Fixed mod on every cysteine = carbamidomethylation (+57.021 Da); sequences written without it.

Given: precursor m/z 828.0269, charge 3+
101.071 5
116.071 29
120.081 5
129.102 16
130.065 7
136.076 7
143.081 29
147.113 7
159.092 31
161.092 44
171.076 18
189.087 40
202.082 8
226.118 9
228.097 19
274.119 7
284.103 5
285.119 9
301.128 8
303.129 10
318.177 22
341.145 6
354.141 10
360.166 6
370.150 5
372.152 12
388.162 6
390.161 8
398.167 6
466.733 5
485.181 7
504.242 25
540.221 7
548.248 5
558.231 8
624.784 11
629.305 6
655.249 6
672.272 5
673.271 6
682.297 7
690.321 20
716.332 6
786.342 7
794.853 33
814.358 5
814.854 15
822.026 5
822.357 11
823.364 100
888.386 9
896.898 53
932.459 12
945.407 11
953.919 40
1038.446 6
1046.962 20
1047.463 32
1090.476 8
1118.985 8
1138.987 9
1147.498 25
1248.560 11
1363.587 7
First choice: STGGSWNFGPQDSNDNKWGEGNK, confident, 99%
Modifications: none
Formula: C105H148N32O39
Precursor error: +0.3 ppm
From protein: Trinucleotide repeat-containing gene 6B protein (TNRC6B, Q9UPQ9)
Species: Homo sapiens
Precursor neutral mass: 2481.059 Da
Assigned peaks: 101.07 is imm(Q); 120.08 is imm(F); 129.10 is y1-H2O; 147.11 is y1; 159.09 is imm(W); 161.09 is a2; 171.08 is b2-H2O; 189.09 is b2; 202.08 is internal SN; 226.12 is internal PQ; 228.10 is b3-H2O; 274.12 is internal SW; 285.12 is b4-H2O; 301.13 is internal WN; 303.13 is b4; 318.18 is y3; 341.15 is internal PQD; 370.15 is internal SWN-H2O; 372.15 is b5-H2O; 388.16 is internal SWN; 390.16 is b5; 398.17 is internal GPQD; 466.73 is y8++; 504.24 is y5; 558.23 is b6-H2O; 624.78 is y11++; 672.27 is b7-H2O; 682.30 is y12++; 690.32 is y6; 786.34 is y14-NH3++; 794.85 is y14++; 814.36 is y15-H2O++; 814.85 is y15-NH3++; 822.03 is prec-H2O+++; 822.36 is prec-NH3+++; 823.36 is y15++; 888.39 is y16-NH3++; 896.90 is y16++; 932.46 is y8; 945.41 is y17-NH3++; 953.92 is y17++; 1038.45 is y18-NH3++; 1046.96 is y18++; 1047.46 is y18++ 13C; 1090.48 is y19++; 1118.99 is y20++; 1138.99 is y21-NH3++; 1147.50 is y21++; 1248.56 is y11; 1363.59 is y12

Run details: The sample derives from Homo sapiens. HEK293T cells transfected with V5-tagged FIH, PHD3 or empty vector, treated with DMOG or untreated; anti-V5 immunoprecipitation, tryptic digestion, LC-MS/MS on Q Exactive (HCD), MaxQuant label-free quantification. Recorded for this sample: strain: HEK293T; medium: DMEM with 10% fetal calf serum and 2 mM glutamine; method: Q Exactive, HCD, label-free. The enzyme used for digestion was trypsin. Precursor fragmentation: HCD.